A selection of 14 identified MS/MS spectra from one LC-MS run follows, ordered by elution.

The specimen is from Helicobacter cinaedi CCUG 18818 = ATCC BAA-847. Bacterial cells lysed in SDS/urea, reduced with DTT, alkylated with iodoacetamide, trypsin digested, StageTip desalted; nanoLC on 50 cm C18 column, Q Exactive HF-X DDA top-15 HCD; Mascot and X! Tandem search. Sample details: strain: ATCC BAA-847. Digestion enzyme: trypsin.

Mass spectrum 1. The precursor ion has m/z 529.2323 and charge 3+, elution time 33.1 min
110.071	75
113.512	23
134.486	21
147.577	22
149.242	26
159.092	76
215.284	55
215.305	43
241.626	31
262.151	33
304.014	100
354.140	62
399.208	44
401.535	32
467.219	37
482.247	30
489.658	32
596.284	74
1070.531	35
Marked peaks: 262.15 = y2 +SR | 399.21 = y3 +H | 354.14 = b3 +SEH | 467.22 = b4 +L | 482.25 = y4-CH4SO | 110.07 = imm(H) | 159.09 = imm(W)
Proposed peptide: SEHLESGWNM[Oxidation]HSR
Confidence: fairly confident
Calculated monoisotopic mass: 1584.6739 Da
Precursor error: +0.7 ppm
Matched intensity: 42%
Order not fixed by the main ion series: S1-H3, E5-M10, S12-R13

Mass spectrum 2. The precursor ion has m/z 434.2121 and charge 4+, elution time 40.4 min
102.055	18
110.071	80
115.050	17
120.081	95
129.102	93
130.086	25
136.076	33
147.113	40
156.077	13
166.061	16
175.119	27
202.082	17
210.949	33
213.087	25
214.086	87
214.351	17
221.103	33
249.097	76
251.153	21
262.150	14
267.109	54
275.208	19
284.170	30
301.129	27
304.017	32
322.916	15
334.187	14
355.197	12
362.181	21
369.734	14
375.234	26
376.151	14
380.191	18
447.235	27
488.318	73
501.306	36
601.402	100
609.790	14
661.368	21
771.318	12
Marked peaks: 147.11 = y1 +K | 284.17 = y2 +H | 447.24 = y3 +Y | 661.37 = y5 +TI | 202.08 = b2 +SN | 129.10 = y1-H2O | 130.09 = y1-NH3 | 110.07 = imm(H) | 120.08 = imm(F) | 136.08 = imm(Y)
Proposed peptide: SNTSHFGGSPTTIYHK
Confidence: fairly confident
Calculated monoisotopic mass: 1732.8169 Da
Precursor error: +1.4 ppm
Matched intensity: 34%
Order not fixed by the main ion series: S1-N2, T3-T11, T12-I13

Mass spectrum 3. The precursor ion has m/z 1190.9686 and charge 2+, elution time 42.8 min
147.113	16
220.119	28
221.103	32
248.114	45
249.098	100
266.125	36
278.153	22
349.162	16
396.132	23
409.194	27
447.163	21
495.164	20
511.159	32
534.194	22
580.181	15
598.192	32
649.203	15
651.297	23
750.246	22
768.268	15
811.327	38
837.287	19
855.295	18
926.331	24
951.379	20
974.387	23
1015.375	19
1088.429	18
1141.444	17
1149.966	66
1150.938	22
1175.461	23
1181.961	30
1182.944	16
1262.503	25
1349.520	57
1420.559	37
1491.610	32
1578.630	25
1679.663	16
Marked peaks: 147.11 = y1 +K | 278.15 = y2 +M | 409.19 = y3 +M | 651.30 = y5 +NQ | 811.33 = y6 +C[Carbamidomethyl] | 974.39 = y7 +Y | 1088.43 = y8 +N | 1175.46 = y9 +S | 1262.50 = y10 +S | 1349.52 = y11 +S | 1420.56 = y12 +A | 1491.61 = y13 +A | 1578.63 = y14 +S | 1679.66 = y15 +T | 266.13 = b2 +QH | 248.11 = b2-H2O | 249.10 = b2-NH3 | 349.16 = b3-CH4SO | 396.13 = b3-NH3 | 511.16 = b4-NH3 | 598.19 = b5-NH3 | 1015.38 = b10-NH3 | 1181.96 = parent-H2O++
Proposed peptide: QHM[Oxidation]DSSTSAASSSNYC[Carbamidomethyl]NQMMK
Confidence: confident
Calculated monoisotopic mass: 2379.9188 Da
Precursor error: +1.6 ppm
Matched intensity: 65%
Protein: Ribonuclease pancreatic (RNASE1, P61823)
Order not fixed by the main ion series: Q1-H2, M3-S6, N17-Q18

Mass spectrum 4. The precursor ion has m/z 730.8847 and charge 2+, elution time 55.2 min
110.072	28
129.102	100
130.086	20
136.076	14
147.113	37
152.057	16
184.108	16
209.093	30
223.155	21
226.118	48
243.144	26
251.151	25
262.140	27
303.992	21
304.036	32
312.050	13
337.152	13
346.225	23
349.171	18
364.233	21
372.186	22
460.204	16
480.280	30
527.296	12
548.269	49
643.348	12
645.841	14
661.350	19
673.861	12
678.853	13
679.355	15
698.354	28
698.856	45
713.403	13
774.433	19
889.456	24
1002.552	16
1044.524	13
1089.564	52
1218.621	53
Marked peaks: 147.11 = y1 +K | 262.14 = y2 +D | 349.17 = y3 +S | 548.27 = y5 +AQ | 661.35 = y6 +I | 774.43 = y7 +L | 889.46 = y8 +D | 1002.55 = y9 +L | 1089.56 = y10 +S | 1218.62 = y11 +E | 673.86 = y12++ +K | 243.14 = b2 +NK | 372.19 = b3 +E | 129.10 = y1-H2O | 130.09 = y1-NH3 | 460.20 = y4-NH3 | 643.35 = y6-H2O | 226.12 = b2-NH3
Proposed peptide: NKESLDLIAQSDK
Confidence: confident
Calculated monoisotopic mass: 1459.7518 Da
Precursor error: +2.1 ppm
Matched intensity: 55%
Protein: 5-methyltetrahydropteroyltriglutamate--homocysteine S-methyltransferase (metE, A0AAI8QHW5)
Order not fixed by the main ion series: A9-Q10

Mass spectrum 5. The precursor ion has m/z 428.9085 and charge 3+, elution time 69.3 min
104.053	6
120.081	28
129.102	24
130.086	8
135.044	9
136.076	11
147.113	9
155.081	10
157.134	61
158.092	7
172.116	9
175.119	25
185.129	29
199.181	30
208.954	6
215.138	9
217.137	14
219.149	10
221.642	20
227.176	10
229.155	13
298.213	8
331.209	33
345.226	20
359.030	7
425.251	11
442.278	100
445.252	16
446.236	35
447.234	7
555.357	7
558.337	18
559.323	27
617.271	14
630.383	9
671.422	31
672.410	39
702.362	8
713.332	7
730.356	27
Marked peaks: 175.12 = y1 +R | 345.23 = y3 +GL | 442.28 = y4 +P | 221.64 = y4++ | 555.36 = y5 +I | 617.27 = b6 | 730.36 = b7 +L | 158.09 = y1-NH3 | 425.25 = y4-NH3 | 713.33 = b7-NH3 | 702.36 = a7 | 104.05 = imm(M)
Proposed peptide: KMGNEGLIPGLR
Confidence: fairly confident
Calculated monoisotopic mass: 1283.7020 Da
Precursor error: +1.3 ppm
Matched intensity: 33%
Protein: Small ribosomal subunit protein uS14 (rpsZ, A0AAI8MM92)
Order not fixed by the main ion series: K1-G6, G10-L11

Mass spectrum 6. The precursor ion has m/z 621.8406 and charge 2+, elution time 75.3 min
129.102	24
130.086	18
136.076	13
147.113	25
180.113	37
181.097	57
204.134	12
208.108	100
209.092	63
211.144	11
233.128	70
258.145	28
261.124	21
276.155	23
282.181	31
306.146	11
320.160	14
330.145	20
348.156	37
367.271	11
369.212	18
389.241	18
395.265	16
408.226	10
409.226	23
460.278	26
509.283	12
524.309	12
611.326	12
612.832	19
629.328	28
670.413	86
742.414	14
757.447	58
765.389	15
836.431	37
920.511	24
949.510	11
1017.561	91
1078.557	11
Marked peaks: 147.11 = y1 +K | 276.16 = y2 +E | 389.24 = y3 +I | 460.28 = y4 +A | 670.41 = y6 +PL | 757.45 = y7 +S | 920.51 = y8 +Y | 1017.56 = y9 +P | 509.28 = y9++ | 129.10 = y1-H2O | 130.09 = y1-NH3 | 258.15 = y2-H2O | 208.11 = b2-H2O | 209.09 = b2-NH3 | 306.15 = b3-NH3 | 765.39 = b7-H2O | 836.43 = b8-H2O | 949.51 = b9-H2O | 1078.56 = b10-H2O | 612.83 = parent-H2O++ | 211.14 = int PL | 233.13 = int PY-CO | 261.12 = int PY | 282.18 = int PLA | 330.15 = int PYS-H2O | 348.16 = int PYS | 369.21 = int SPLA | 395.27 = int PLAI | 524.31 = int PLAIE | 629.33 = int PYSPLA | 136.08 = imm(Y)
Proposed peptide: QPPYSPLAIEK
Confidence: confident
Calculated monoisotopic mass: 1241.6656 Da
Precursor error: +0.9 ppm
Matched intensity: 84%
Protein: ATP synthase subunit alpha (atpA, A0AAI8MN17)
Order not fixed by the main ion series: Q1-P2, P6-L7

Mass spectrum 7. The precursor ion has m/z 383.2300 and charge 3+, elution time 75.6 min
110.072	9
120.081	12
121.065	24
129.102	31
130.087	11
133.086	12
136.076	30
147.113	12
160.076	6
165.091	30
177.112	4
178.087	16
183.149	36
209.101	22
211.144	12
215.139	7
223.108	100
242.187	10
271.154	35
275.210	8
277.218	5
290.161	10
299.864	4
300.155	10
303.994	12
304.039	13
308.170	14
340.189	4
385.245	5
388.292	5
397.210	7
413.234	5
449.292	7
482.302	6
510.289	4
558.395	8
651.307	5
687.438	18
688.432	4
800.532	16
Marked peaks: 147.11 = y1 +K | 275.21 = y2 +K | 388.29 = y3 +L | 558.40 = y5 +GI | 687.44 = y6 +E | 800.53 = y7 +L | 449.29 = y8++ +P | 299.86 = y8+++ | 129.10 = y1-H2O | 130.09 = y1-NH3 | 223.11 = a2 | 300.16 = int LEG | 340.19 = int PLE | 397.21 = int PLEG | 510.29 = int PLEGI | 136.08 = imm(Y)
Proposed peptide: SYPLEGILKK
Confidence: confident
Calculated monoisotopic mass: 1146.6649 Da
Precursor error: +2.9 ppm
Matched intensity: 47%
Protein: UDP-N-acetyl-D-glucosamine 2-epimerase, UDP-hydrolysing (neuC, A0AAI8MMK9)
Order not fixed by the main ion series: S1-Y2, G6-I7

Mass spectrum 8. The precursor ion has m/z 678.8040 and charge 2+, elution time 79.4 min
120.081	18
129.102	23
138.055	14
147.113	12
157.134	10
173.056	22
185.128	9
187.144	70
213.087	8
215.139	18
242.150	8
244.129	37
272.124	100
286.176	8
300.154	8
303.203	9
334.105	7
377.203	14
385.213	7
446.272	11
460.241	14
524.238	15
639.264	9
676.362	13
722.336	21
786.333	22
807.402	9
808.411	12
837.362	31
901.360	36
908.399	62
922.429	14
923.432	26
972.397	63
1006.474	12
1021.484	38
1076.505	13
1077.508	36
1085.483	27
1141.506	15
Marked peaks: 147.11 = y1 +K | 377.20 = y3 +TE | 524.24 = y4 +M[Oxidation] | 639.26 = y5 +D | 786.33 = y6 +F | 901.36 = y7 +D | 972.40 = y8 +A | 1085.48 = y9 +I | 173.06 = b2 +DG | 272.12 = b3 +V | 129.10 = y1-H2O | 460.24 = y4-CH4SO | 722.34 = y6-CH4SO | 837.36 = y7-CH4SO | 908.40 = y8-CH4SO | 1021.48 = y9-CH4SO | 244.13 = a3 | 157.13 = int IA-CO | 185.13 = int IA | 300.15 = int IAD | 120.08 = imm(F)
Proposed peptide: DGVIADFDM[Oxidation]TEK
Confidence: confident
Calculated monoisotopic mass: 1355.5915 Da
Precursor error: +1.4 ppm
Matched intensity: 66%
Protein: Cell shape-determining protein MreB (mreB, A0AAI8MQJ2)
Order not fixed by the main ion series: D1-G2, T10-E11

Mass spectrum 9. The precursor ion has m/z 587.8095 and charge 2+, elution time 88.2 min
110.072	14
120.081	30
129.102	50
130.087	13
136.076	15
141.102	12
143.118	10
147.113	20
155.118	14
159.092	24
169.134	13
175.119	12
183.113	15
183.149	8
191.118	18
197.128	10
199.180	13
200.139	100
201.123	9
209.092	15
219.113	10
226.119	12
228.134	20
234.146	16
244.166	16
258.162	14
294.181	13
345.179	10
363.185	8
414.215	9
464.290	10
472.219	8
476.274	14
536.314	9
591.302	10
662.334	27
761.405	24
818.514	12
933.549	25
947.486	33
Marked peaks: 147.11 = y1 +K | 234.15 = y2 +S | 363.19 = y3 +E | 476.27 = y4 +I | 591.30 = y5 +D | 662.33 = y6 +A | 761.41 = y7 +V | 947.49 = y8 +W | 228.13 = b2 +NI | 414.22 = b3 +W | 129.10 = y1-H2O | 130.09 = y1-NH3 | 345.18 = y3-H2O | 200.14 = a2 | 472.22 = int WVAD | 159.09 = imm(W)
Proposed peptide: NIWVADIESK
Confidence: confident
Calculated monoisotopic mass: 1173.6030 Da
Precursor error: +1.2 ppm
Matched intensity: 54%
Protein: 5-methyltetrahydropteroyltriglutamate--homocysteine S-methyltransferase (metE, A0AAI8QHW5)
Order not fixed by the main ion series: N1-I2

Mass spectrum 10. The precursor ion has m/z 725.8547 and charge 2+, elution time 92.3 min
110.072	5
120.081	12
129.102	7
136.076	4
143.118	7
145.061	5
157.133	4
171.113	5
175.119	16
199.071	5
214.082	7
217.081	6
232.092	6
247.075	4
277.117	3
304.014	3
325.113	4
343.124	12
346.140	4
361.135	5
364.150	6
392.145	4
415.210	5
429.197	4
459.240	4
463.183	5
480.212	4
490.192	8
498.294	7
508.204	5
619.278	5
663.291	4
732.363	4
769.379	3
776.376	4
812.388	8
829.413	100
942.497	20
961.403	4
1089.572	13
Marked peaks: 175.12 = y1 +R | 619.28 = y4 +C[Carbamidomethyl]FH | 732.36 = y5 +L | 829.41 = y6 +P | 415.21 = y6++ | 942.50 = y7 +L | 1089.57 = y8 +F | 145.06 = b2 +SG | 232.09 = b3 +S | 361.14 = b4 +E | 508.20 = b5 +F | 812.39 = y6-NH3 | 214.08 = b3-H2O | 343.12 = b4-H2O | 490.19 = b5-H2O | 480.21 = a5 | 199.07 = int SE-H2O | 217.08 = int SE | 277.12 = int EF | 346.14 = int SEF-H2O | 364.15 = int SEF | 110.07 = imm(H) | 120.08 = imm(F)
Proposed peptide: SGSEFLPLC[Carbamidomethyl]FHR as its M+1 isotope
Confidence: fairly confident
Calculated monoisotopic mass: 1448.6871 Da
Matched intensity: 78%
Order not fixed by the main ion series: S1-G2, C9-H11

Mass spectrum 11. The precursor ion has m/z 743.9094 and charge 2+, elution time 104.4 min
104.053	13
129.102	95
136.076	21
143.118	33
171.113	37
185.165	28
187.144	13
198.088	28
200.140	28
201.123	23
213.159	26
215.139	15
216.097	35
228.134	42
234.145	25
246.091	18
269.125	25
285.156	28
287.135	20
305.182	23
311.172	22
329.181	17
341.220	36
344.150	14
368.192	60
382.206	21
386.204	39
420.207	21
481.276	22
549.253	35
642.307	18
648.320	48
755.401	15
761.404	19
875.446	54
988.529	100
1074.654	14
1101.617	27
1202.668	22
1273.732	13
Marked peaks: 234.15 = y2 +KS | 305.18 = y3 +A | 420.21 = y4 +D | 549.25 = y5 +E | 648.32 = y6 +V | 761.40 = y7 +I | 875.45 = y8 +N | 988.53 = y9 +I | 1101.62 = y10 +I | 1202.67 = y11 +T | 171.11 = b2 +VA | 285.16 = b3 +N | 386.20 = b4 +T | 368.19 = b4-H2O | 481.28 = b5-H2O | 143.12 = a2 | 185.17 = int IV-CO | 187.14 = int TI-CO | 198.09 = int NT-H2O | 200.14 = int AK | 213.16 = int IV | 215.14 = int TI | 216.10 = int NT | 228.13 = int IN | 269.13 = int ANT-H2O | 287.14 = int ANT | 311.17 = int NTI-H2O | 329.18 = int NTI | 341.22 = int IIN
Proposed peptide: VANTIINIVEDAKS
Confidence: confident
Calculated monoisotopic mass: 1485.8039 Da
Precursor error: +0.3 ppm
Matched intensity: 78%
Order not fixed by the main ion series: V1-A2, K13-S14

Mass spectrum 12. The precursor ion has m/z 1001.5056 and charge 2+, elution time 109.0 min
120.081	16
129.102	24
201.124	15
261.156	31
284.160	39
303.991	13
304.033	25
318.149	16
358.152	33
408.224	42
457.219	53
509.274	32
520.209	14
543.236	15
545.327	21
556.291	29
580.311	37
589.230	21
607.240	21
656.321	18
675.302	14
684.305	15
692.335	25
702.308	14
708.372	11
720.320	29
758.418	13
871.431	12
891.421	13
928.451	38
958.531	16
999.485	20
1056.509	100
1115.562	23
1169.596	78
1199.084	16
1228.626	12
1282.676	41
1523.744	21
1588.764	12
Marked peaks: 261.16 = y3 +GGK | 408.22 = y4 +F | 509.27 = y5 +T | 580.31 = y6 +A | 708.37 = y7 +Q | 871.43 = y8 +Y | 928.45 = y9 +G | 999.49 = y10 +A | 1056.51 = y11 +G | 1169.60 = y12 +I | 1282.68 = y13 +I | 201.12 = b2 +LS | 607.24 = b6 | 720.32 = b7 +L | 129.10 = y1-H2O | 589.23 = b6-H2O | 656.32 = b7-CH4SO | 702.31 = b7-H2O | 318.15 = int M[Oxidation]GL | 120.08 = imm(F)
Proposed peptide: LSSDM[Oxidation]GLIIGAGYQATFGGK
Confidence: confident
Calculated monoisotopic mass: 2000.9877 Da
Precursor error: +4.5 ppm
Matched intensity: 59%
Protein: Outer membrane protein (HCBAA847_1133, A0AAI8QH29)
Order not fixed by the main ion series: L1-S2, S3-G6, G18-K20

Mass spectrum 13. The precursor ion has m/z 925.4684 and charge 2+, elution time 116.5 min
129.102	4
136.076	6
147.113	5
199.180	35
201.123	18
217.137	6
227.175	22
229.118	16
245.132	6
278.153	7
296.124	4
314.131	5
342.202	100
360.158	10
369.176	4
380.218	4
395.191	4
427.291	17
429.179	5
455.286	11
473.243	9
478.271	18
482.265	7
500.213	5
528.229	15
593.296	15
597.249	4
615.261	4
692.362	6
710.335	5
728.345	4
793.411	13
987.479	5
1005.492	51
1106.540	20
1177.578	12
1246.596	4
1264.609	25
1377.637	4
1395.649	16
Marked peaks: 147.11 = y1 +K | 278.15 = y2 +M | 478.27 = y4 +SL | 593.30 = y5 +D | 692.36 = y6 +V | 793.41 = y7 +T | 1005.49 = y9 +PD | 1106.54 = y10 +T | 1177.58 = y11 +A | 1264.61 = y12 +S | 1395.65 = y13 +M | 227.18 = b2 +II | 342.20 = b3 +D | 455.29 = b4 +I | 129.10 = y1-H2O | 987.48 = y9-H2O | 1246.60 = y12-H2O | 1377.64 = y13-H2O | 199.18 = a2 | 427.29 = a4 | 201.12 = int TV | 217.14 = int IM-CO | 229.12 = int ID | 245.13 = int IM | 360.16 = int DIM | 473.24 = int IDIM | 528.23 = int PDTVD | 615.26 = int PDTVDS
Proposed peptide: IIDIMSATPDTVDSLMK
Confidence: confident
Calculated monoisotopic mass: 1848.9213 Da
Precursor error: +0.5 ppm
Matched intensity: 89%
Protein: Small ribosomal subunit protein uS10 (rpsJ, A0AAI8MHZ5)
Order not fixed by the main ion series: P9-D10, S14-L15

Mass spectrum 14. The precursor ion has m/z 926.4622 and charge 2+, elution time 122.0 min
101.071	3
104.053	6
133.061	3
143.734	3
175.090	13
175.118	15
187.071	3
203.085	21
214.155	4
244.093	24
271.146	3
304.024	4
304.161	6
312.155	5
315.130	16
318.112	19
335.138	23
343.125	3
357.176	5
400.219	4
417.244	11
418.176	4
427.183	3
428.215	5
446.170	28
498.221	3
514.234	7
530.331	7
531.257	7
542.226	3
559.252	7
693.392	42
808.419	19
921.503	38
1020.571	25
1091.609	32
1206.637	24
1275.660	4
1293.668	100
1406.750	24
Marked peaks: 175.12 = y1 +R | 304.16 = y2 +E | 417.24 = y3 +I | 530.33 = y4 +I | 693.39 = y5 +Y | 808.42 = y6 +D | 921.50 = y7 +L | 1020.57 = y8 +V | 1091.61 = y9 +A | 1206.64 = y10 +D | 1293.67 = y11 +S | 1406.75 = y12 +I | 203.09 = b2 +MA | 318.11 = b3 +D | 446.17 = b4 +Q | 559.25 = b5 +I | 400.22 = y3-NH3 | 1275.66 = y11-H2O | 542.23 = b5-NH3 | 175.09 = a2 | 418.18 = a4 | 531.26 = a5 | 187.07 = int AD | 244.09 = int DQ | 315.13 = int ADQ | 357.18 = int DQI | 428.22 = int ADQI | 101.07 = imm(Q) | 104.05 = imm(M)
Proposed peptide: MADQISDAVLDYIIER
Confidence: confident
Calculated monoisotopic mass: 1850.9084 Da
Precursor error: +0.8 ppm
Matched intensity: 90%
Protein: S-adenosylmethionine synthase (metK, A0AAI8QG96)
Order not fixed by the main ion series: M1-A2